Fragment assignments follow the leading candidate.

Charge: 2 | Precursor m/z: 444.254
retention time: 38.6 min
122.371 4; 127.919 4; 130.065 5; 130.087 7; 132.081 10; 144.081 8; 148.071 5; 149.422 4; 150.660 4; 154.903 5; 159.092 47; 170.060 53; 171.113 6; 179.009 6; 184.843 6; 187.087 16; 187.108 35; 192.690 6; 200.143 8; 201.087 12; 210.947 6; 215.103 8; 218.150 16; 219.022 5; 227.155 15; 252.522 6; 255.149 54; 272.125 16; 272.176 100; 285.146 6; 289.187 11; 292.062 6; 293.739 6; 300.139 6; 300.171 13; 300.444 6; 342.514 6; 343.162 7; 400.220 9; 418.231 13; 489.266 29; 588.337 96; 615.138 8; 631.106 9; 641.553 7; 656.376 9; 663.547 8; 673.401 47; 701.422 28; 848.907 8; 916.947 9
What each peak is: 218.150 y2 +AK, 289.187 y3 +A, 418.231 y4 +E, 489.266 y5 +A, 588.337 y6 +V, 701.422 y7 +I, 300.171 b2 +WI, 130.087 y1-NH3, 400.220 y4-H2O, 272.176 a2, 171.113 int VA, 201.087 int AE, 272.125 int AEA, 343.162 int AEAA, 159.092 immonium W
Sequence: WIVAEAAK (confidence 99%)
Mods: none; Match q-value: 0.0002; Protein: Adenylyl-sulfate reductase subunit alpha (THSYN_16400, A0A2K8UBE1); Protein positions: 171-178

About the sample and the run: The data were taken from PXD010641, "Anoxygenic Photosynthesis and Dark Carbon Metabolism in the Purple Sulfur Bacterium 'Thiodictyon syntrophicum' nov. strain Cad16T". Derived from Candidatus Thiodictyon syntrophicum str. Cad16. Cell pellets lysed in sodium deoxycholate, sonicated, digested with iST kit; nanoLC C18 column, Q Exactive DDA, label-free quantification with MaxQuant. Conditions of this sample: strain: Cad16T; genome: GCA_002813775.1; material: cells from in situ dialysis bag culture; medium: autotrophic Pfennig's medium II; setting: Lake Cadagno chemocline, in situ. Protease for the digest: trypsin. MS/MS on Q Exactive, fragmentation by HCD.